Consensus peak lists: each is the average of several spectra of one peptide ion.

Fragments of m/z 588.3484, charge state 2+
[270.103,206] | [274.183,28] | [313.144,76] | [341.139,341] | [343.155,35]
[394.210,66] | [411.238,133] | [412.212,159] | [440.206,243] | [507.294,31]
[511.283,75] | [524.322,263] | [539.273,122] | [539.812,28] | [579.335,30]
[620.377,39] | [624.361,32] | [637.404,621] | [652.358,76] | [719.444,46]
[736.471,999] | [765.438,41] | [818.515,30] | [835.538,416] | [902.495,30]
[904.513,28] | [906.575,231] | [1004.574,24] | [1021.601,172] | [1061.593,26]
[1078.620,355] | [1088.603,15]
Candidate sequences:
1. PGDAVVLLHVR (confidence 99%)
Mods: none
Elemental formula: C53H90N16O14
Calculated monoisotopic mass: 1174.6822 Da
Bond coverage: 9 of 10
Ion assignments:
m/z 274.183: y2
m/z 411.238: y3
m/z 524.322: y4
m/z 637.404: y5
m/z 736.471: y6
m/z 835.538: y7
m/z 906.575: y8
m/z 1021.601: y9
m/z 1078.620: y10
m/z 539.812: y10(2+)
m/z 270.103: b3
m/z 341.139: b4
m/z 440.206: b5
m/z 539.273: b6
m/z 652.358: b7
m/z 765.438: b8
m/z 902.495: b9
m/z 394.210: y3-NH3
m/z 507.294: y4-NH3
m/z 620.377: y5-NH3
m/z 719.444: y6-NH3
m/z 818.515: y7-NH3
m/z 1004.574: y9-NH3
m/z 1061.593: y10-NH3
m/z 313.144: a4
m/z 412.212: a5
m/z 511.283: a6
m/z 624.361: a7
m/z 579.335: parent-H2O(2+)
m/z 343.155: GDAV internal

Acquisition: Material from Zea mays was analysed. Fragment ions were generated by CID.